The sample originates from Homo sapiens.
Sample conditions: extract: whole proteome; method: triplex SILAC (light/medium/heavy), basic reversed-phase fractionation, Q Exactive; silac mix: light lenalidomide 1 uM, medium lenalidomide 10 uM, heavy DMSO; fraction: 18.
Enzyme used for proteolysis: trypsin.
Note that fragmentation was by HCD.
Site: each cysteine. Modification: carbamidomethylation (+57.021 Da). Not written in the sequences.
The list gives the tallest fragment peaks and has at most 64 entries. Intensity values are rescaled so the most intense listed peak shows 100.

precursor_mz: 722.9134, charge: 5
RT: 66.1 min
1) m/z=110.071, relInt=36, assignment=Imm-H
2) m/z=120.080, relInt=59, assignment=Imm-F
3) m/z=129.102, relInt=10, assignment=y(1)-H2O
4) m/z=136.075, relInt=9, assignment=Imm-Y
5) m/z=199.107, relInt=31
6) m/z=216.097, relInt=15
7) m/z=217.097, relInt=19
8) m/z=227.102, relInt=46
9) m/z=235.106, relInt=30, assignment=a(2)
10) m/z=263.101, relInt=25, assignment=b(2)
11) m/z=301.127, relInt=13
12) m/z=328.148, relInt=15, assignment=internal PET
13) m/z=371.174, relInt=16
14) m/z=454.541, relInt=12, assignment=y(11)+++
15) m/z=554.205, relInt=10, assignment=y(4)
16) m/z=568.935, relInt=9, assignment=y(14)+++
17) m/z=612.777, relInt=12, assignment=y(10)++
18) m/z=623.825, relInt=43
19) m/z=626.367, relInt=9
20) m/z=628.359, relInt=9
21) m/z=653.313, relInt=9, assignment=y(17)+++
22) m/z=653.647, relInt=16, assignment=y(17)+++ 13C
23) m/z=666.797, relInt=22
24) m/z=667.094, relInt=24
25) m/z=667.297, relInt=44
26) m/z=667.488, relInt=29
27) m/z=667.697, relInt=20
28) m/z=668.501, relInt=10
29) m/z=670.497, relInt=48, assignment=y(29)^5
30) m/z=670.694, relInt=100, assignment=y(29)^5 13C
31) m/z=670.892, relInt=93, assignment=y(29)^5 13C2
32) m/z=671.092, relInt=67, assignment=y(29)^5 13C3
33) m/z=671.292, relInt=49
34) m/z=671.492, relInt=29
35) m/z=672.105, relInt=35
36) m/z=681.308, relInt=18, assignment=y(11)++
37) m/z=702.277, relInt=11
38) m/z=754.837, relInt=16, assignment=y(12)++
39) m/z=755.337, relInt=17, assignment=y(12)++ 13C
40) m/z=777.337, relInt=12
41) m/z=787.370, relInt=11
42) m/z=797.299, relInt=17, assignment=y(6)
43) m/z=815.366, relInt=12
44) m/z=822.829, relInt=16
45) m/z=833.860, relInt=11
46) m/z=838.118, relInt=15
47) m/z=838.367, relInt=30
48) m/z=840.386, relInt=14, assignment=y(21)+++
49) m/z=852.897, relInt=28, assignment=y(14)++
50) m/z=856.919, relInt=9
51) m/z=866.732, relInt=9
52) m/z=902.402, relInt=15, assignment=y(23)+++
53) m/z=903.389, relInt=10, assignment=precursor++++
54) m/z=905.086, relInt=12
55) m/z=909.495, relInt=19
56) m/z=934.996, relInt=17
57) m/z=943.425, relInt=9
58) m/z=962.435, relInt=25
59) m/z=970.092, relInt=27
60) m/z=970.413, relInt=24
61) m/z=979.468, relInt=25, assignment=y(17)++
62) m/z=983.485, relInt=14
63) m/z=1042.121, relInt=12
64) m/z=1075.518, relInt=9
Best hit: FDPETNSDDACTYHPGVPVFHDALKGWSCCK (0.90)
Modified residues: only the fixed ones
Formula: C157H224N42O51S3
Calculated monoisotopic mass: 3609.5388 Da
Precursor mass error: -2.3 ppm
Explained intensity: 48%
Organism: Homo sapiens
Order not shown by the fragments: F1-D2, P3-D8, D9-A10, C11-H14, P15-V17, P18-V19, D22-K25, G26-W27, S28-K31